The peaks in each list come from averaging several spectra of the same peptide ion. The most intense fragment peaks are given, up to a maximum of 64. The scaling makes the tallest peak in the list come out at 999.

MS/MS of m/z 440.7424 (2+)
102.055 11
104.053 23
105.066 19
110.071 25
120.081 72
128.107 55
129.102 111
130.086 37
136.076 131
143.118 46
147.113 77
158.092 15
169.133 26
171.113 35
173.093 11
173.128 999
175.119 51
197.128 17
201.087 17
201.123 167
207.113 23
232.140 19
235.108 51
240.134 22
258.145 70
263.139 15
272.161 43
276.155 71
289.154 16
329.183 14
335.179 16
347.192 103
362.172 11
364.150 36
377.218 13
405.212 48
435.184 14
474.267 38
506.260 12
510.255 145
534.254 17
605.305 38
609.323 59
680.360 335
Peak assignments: 147.113 (y1), 276.155 (y2), 347.192 (y3), 510.255 (y4), 609.323 (y5), 680.360 (y6), 201.123 (b2), 272.161 (b3), 129.102 (y1-H2O), 130.086 (y1-NH3), 258.145 (y2-H2O), 329.183 (y3-H2O), 173.128 (a2), 143.118 (internal AV-CO), 171.113 (internal AV), 173.093 (internal AE-CO), 201.087 (internal AE), 207.113 (internal YA-CO), 235.108 (internal YA), 263.139 (internal VY), 364.150 (internal YAE), 405.212 (internal AVYA), 102.055 (immonium E), 136.076 (immonium Y)
Rank 1: SIAVYAEK
P(correct): 99%
Not ruled out: n/a
Formula: C40H65N9O13
Intensity explained: 84%
Backbone bonds with an ion: 6 of 7

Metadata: Sample species: Escherichia coli. Dissociation method: HCD.